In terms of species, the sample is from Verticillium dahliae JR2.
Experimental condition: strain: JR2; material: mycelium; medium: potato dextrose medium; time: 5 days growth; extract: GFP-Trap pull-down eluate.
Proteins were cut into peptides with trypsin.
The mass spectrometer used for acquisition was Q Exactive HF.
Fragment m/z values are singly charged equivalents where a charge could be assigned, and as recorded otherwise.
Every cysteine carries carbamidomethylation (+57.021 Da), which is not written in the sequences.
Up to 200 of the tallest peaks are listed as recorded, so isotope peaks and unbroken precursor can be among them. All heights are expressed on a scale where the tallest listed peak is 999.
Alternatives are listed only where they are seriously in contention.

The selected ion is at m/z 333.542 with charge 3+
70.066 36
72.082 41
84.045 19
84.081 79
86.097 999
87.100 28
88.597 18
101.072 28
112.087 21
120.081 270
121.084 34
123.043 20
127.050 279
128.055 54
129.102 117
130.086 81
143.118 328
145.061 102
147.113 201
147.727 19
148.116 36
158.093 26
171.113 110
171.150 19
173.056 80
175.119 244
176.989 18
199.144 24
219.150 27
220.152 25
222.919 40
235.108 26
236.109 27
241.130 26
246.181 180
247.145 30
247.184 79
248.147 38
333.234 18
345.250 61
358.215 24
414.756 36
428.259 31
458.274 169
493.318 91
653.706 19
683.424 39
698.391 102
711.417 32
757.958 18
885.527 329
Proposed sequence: LGITRPSVR [secure, 99%]
PTMs: none
Formula: C43H79N15O12
Calculated mass: 997.6033 Da
Explained intensity: 53%
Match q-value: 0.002
Measured neutral mass: 997.604 Da
Residues the ladder does not order: T4-R5, P6-V8
Fragment assignments:
86.097	imm L/I
885.527	y8
143.118	a2
175.119	y1
458.274	y4
171.113	b2
698.391	y6-NH3
72.082	imm V
414.756	y7(2+)
70.066	imm P
428.259	internal-GITR
87.100	imm L/I M+1
158.093	y1-NH3
358.215	y6(2+)
112.087	imm R-NH3